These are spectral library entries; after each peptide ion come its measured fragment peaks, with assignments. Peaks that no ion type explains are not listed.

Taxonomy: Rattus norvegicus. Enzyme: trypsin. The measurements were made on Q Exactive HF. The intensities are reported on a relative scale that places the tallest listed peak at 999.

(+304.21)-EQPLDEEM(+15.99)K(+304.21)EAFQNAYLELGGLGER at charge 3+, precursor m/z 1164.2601
pk 175.119 357 y(1)
pk 305.214 182 cleaved tag
pk 361.182 183 y(3)
pk 434.256 728 b(1)
pk 531.288 163 y(5)
pk 534.320 166 a(2)
pk 562.315 999 b(2)
pk 588.309 601 y(6)
pk 701.394 756 y(7)
pk 772.452 234 b(4)
pk 830.437 515 y(8)
pk 887.478 772 b(5)
pk 943.520 453 y(9)
pk 1016.521 191 b(6)
pk 1117.570 124 a(7)
pk 1145.563 197 b(7)
pk 1177.620 349 y(11)
pk 1291.665 365 y(12)
pk 1419.722 177 y(13)
pk 1566.789 282 y(14)
pk 1766.868 127 y(16)
pk 1789.945 374 b(10)-CH4SO
pk 1853.943 298 b(10)
pk 1860.981 308 b(11)-CH4SO
pk 1924.980 272 b(11)
pk 2008.051 219 b(12)-CH4SO
pk 2072.049 175 b(12)
pk 2136.110 179 b(13)-CH4SO
pk 2250.151 195 b(14)-CH4SO
pk 2282.207 218 y(18)-CH4SO
pk 2321.188 242 b(15)-CH4SO
pk 2385.186 148 b(15)
pk 2540.293 363 y(20)-CH4SO
pk 2604.290 176 y(20)
pk 2839.443 145 b(19)-CH4SO
pk 2865.456 442 y(23)-CH4SO
pk 2929.453 193 y(23)
Assignment confidence: 99%